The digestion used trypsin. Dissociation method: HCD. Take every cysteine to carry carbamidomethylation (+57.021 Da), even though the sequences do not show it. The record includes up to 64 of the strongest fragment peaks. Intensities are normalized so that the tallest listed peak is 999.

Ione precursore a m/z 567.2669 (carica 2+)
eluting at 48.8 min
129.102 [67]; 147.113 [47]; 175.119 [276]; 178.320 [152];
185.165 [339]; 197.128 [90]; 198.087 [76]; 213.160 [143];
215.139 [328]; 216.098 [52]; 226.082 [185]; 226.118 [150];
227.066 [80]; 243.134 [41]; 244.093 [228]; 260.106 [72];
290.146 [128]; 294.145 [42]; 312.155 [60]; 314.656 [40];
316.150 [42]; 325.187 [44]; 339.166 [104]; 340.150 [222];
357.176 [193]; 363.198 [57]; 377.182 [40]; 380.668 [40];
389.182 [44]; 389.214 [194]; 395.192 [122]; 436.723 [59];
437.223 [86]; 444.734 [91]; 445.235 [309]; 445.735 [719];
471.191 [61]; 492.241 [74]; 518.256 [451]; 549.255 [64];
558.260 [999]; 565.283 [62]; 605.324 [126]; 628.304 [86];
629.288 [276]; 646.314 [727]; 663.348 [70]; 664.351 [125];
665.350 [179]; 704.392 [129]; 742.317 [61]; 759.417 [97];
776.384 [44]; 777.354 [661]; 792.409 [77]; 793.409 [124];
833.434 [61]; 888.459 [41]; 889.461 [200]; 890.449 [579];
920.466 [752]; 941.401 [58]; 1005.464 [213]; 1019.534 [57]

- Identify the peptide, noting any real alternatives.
  QDLMQEVDR (prob. 0.99)

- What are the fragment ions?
  558.260 is p-H2O²⁺, 646.314 is y5, 777.354 is y6, 518.256 is y4, 175.119 is y1, 629.288 is y5-NH3, 244.093 is b2, 340.150 is b3-NH3, 1005.464 is y8, 389.214 is y3, 357.176 is b3, 226.082 is b2-H2O, 290.146 is y2, 339.166 is b3-H2O, 628.304 is y5-H2O, 227.066 is b2-NH3, 260.106 is internal MQ, 471.191 is b4-NH3, 436.723 is y7-H2O²⁺, 941.401 is b8-H2O, 216.098 is a2, 389.182 is y6²⁺, 380.668 is y6-NH3²⁺, 314.656 is y5-H2O²⁺

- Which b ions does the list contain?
  b2 and b3.

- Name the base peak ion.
  m/z 558.260, ion p-H2O²⁺, the whole peptide after loss of water.

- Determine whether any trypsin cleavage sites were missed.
  Count: 0.